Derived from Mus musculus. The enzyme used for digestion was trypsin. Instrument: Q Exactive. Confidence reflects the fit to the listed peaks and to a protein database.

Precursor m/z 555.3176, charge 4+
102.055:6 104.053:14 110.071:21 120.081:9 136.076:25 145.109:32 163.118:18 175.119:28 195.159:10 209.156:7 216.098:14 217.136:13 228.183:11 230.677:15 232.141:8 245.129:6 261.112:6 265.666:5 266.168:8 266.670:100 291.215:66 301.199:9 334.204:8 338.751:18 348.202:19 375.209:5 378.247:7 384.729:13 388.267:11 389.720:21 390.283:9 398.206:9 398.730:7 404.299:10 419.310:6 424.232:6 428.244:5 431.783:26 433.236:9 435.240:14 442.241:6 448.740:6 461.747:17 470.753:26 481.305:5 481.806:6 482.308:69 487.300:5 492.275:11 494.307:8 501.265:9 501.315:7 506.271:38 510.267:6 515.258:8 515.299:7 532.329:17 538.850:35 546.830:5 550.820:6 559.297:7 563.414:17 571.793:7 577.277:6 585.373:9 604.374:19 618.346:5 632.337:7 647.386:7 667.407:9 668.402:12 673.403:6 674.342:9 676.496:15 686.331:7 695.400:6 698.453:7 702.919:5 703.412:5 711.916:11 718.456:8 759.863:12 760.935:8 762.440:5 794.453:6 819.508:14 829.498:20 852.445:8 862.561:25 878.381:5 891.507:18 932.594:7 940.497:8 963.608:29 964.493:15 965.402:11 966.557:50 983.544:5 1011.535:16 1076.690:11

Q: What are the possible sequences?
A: (itraq4)-K(itraq4)DYTSGAMLTGELK(itraq4)K(itraq4)
ID confidence: firm

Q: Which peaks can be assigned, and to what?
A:
- E immonium, 102.055
- M immonium, 104.053
- Y immonium, 136.076
- cleaved tag, 145.109
- b1++, 209.156
- int. SGA, 216.098
- b2++, 266.670
- y1, 291.215
- y3++, 338.751
- b3++, 348.202
- b4-H2O++, 389.720
- b4++, 398.730
- y5++, 431.783
- b5-H2O++, 433.236
- b5++, 442.241
- b6-H2O++, 461.747
- b6++, 470.753
- y6++, 482.308
- b7++, 506.271
- b2, 532.329
- y7++, 538.850
- prec-H2O++++, 550.820
- y2, 563.414
- b8++, 571.793
- y8++, 604.374
- a3, 667.407
- y10++, 668.402
- y3, 676.496
- b3, 695.400
- y11++, 711.916
- y12++, 762.440
- y5, 862.561
- b6, 940.497
- y6, 963.608
- a7, 983.544
- b7, 1011.535
- y7, 1076.690